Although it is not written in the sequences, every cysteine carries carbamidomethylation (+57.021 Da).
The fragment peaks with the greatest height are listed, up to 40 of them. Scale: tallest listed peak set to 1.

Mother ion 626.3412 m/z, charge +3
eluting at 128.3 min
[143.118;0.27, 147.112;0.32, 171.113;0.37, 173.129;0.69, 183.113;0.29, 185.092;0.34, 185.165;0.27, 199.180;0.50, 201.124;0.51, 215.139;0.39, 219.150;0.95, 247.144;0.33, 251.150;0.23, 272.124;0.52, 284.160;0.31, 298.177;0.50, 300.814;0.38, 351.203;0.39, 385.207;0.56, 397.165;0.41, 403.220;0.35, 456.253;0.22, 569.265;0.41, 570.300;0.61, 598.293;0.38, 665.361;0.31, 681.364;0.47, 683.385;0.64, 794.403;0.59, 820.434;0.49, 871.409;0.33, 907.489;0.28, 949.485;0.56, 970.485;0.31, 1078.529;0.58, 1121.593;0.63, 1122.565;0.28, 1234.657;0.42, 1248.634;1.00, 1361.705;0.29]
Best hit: ISTTLIGLEEHLNALD(-18.01)R
Confidence in the match: 0.85
Elemental formula: C82H137N23O27; Calculated monoisotopic mass: 1876.0054 Da; Bonds covered: 9 of 16; Protein match: Triokinase/FMN cyclase (Tkfc, Q4KLZ6); Taxon: Rattus norvegicus; Stretches of unproven order: I1-S2, G7-L8, E10-H11, A14-R17
Fragment assignments:
y4: 456.253
y5: 570.300
y6: 683.385
y8: 949.485
y9: 1078.529
y11: 1248.634
y12^2: 681.364
b2: 201.124
b4: 403.220
b2-H2O: 183.113
b3-H2O: 284.160
b4-H2O: 385.207
a2: 173.129
int(IG-CO): 143.118
int(IG): 171.113
int(TL): 215.139
int(HL): 251.150

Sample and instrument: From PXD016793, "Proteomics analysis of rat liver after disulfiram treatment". Taxonomy: Rattus norvegicus. Recorded for this sample: strain: Sprague-Dawley; material: liver; treatment: none (standard diet alone); dose: 0 mg/kg body weight; medium: standard diet; time: 12 weeks. Proteins were proteolysed with trypsin. Instrument used: Q Exactive. Fragmentation used: HCD.